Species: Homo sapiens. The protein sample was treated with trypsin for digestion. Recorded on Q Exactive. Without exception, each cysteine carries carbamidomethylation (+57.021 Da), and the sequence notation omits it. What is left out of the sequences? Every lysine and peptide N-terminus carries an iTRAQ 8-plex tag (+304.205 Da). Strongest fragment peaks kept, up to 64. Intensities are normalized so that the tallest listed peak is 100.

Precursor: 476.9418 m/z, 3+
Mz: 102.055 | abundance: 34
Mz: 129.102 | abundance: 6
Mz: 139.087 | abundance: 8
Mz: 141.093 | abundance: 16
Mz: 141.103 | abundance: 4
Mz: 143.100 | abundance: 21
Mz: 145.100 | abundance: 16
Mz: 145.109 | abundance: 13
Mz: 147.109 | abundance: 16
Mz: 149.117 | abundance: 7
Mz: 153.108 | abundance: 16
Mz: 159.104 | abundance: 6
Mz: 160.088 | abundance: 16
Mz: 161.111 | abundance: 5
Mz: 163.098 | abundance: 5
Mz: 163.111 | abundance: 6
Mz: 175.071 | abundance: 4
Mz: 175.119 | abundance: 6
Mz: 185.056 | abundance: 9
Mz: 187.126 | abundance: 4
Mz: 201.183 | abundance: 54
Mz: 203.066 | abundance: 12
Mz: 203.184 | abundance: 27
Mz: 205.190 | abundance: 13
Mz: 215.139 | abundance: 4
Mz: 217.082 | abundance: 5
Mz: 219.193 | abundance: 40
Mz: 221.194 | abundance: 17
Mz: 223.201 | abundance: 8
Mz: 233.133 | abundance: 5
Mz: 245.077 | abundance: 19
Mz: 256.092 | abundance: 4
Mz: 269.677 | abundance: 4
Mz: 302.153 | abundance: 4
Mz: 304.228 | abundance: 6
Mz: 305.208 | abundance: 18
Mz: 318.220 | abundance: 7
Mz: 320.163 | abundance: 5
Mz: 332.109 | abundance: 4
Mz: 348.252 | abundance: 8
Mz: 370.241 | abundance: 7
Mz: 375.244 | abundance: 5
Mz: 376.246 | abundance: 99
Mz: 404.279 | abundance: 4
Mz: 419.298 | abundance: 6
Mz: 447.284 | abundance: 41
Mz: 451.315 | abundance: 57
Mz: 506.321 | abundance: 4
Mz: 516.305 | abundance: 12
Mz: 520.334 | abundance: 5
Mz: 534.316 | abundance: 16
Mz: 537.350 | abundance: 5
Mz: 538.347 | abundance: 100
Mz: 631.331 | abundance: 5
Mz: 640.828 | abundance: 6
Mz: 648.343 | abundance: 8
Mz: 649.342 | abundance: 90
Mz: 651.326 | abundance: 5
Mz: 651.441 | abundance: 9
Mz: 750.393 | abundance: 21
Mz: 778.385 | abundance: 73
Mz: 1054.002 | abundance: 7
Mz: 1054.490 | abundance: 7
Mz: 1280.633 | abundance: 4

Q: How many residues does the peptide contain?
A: It has 8 residues.

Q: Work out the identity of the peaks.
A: 102.055: E immonium; 175.071: internal SD-CO; 185.056: internal SD-H2O; 203.066: internal SD; 217.082: internal DE-CO; 245.077: internal DE; 269.677: y2^2; 305.208: cleaved tag; 332.109: internal SDE; 348.252: a1; 376.246: b1; 447.284: b2; 451.315: y1; 506.321: a3; 516.305: b3-H2O; 520.334: y2-H2O; 534.316: b3; 538.347: y2; 631.331: b4-H2O; 649.342: b4; 750.393: a5; 778.385: b5

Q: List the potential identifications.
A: AASDELSK, 99%